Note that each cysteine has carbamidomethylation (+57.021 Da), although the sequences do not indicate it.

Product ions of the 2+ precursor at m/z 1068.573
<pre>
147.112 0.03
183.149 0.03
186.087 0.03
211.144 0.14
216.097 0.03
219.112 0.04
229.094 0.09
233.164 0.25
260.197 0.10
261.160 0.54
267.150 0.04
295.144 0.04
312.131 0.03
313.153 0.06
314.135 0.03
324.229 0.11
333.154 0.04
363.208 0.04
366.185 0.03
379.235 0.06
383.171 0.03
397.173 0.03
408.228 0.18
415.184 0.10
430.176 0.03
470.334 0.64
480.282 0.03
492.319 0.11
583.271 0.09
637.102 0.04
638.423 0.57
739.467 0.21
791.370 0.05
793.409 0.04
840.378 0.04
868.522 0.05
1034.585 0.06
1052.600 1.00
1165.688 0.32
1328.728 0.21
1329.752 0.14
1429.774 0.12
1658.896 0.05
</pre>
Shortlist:
1) IFFANNTYLPSETPAPLLK	99%
Modified residues: none
Formula: C102H154N22O28
Theoretical neutral mass: 2135.1303 Da
Observed mass: 2135.131 Da
Residues whose order the peaks leave open: I1-F2, A4-N6, P10-S11, P14-A15, P16-L17
Fragment ions:
<pre>
147.112 0.03 = y1
183.149 0.03 = int(LP-CO)
186.087 0.03 = int(AN)
211.144 0.14 = int(LP)
216.097 0.03 = int(NT)
219.112 0.04 = int(FA)
229.094 0.09 = int(NN)
233.164 0.25 = a2
260.197 0.10 = y2
261.160 0.54 = b2
267.150 0.04 = int(FF-CO)
295.144 0.04 = int(FF)
312.131 0.03 = n/a
313.153 0.06 = n/a
314.135 0.03 = int(PSE)
324.229 0.11 = int(PLL)
333.154 0.04 = int(FAN)
363.208 0.04 = n/a
366.185 0.03 = n/a
379.235 0.06 = int(PAPL)
383.171 0.03 = n/a
397.173 0.03 = n/a
408.228 0.18 = b3
415.184 0.10 = int(PSET)
430.176 0.03 = n/a
470.334 0.64 = y4
480.282 0.03 = n/a
492.319 0.11 = int(PAPLL)
583.271 0.09 = int(PSETPA)
637.102 0.04 = n/a
638.423 0.57 = y6
739.467 0.21 = y7
791.370 0.05 = b7-NH3
793.409 0.04 = n/a
840.378 0.04 = n/a
868.522 0.05 = y8
1034.585 0.06 = y10-H2O
1052.600 1.00 = y10
1165.688 0.32 = y11
1328.728 0.21 = y12
1329.752 0.14 = n/a
1429.774 0.12 = y13
1658.896 0.05 = n/a
</pre>

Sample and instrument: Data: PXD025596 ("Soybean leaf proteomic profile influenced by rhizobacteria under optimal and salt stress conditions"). This one is from Glycine max. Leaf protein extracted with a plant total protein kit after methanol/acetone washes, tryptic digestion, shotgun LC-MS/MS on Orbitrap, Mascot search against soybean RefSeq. Recorded for this sample: material: leaf; setting: growth chamber, vermiculite; time: 28 days after planting. enzyme=trypsin. The mass spectrometer used for acquisition was Q Exactive HF.